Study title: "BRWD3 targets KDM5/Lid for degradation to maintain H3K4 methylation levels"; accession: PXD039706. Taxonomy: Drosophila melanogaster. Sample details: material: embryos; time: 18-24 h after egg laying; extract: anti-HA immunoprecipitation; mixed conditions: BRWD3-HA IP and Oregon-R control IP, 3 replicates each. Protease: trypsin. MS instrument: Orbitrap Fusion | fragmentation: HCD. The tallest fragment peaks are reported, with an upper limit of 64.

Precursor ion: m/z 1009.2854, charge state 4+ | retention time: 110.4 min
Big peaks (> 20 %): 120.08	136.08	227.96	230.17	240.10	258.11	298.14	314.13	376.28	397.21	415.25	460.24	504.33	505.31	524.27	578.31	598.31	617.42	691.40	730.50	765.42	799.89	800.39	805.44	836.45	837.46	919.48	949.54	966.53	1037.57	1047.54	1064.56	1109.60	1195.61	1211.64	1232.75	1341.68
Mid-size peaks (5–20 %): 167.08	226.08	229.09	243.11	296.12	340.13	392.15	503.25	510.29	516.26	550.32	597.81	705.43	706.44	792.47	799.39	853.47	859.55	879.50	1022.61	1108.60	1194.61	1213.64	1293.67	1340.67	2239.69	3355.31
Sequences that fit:
#1 [TMT6plex]-NAYINNQFVPSEPAEVLEDVQNTPLYEILQK[TMT6plex] [confident, 99%]
Chemical formula: C177[13C]8H287N41[15N]2O57; Share of listed intensity explained: 54%; Cleavages seen: 15 of 30; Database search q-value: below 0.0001; Protein: RE54320p (Dmel\CG14110, Q8SXH1); Protein's organism: Drosophila melanogaster; Precursor neutral mass: 4033.112 Da; Residues whose order the peaks leave open: N1-A2, P10-T23, P24-L25
Matched peaks: 120.08 (F immonium); 136.08 (Y immonium); 229.09 (internal NN); 230.17 (tag ion); 243.11 (internal NQ); 296.12 (internal PSE-H2O); 298.14 (internal EPA); 314.13 (internal PSE); 376.28 (y1); 397.21 (internal PAEV); 415.25 (b2); 503.25 (internal PLYE); 504.33 (y2); 510.29 (internal PAEVL); 550.32 (a3); 578.31 (b3); 617.42 (y3); 691.40 (b4); 730.50 (y4); 805.44 (b5); 859.55 (y5); 919.48 (b6); 1022.61 (y6); 1047.54 (b7); 1194.61 (b8); 1195.61 (b8 M+1); 1232.75 (y8); 1293.67 (b9)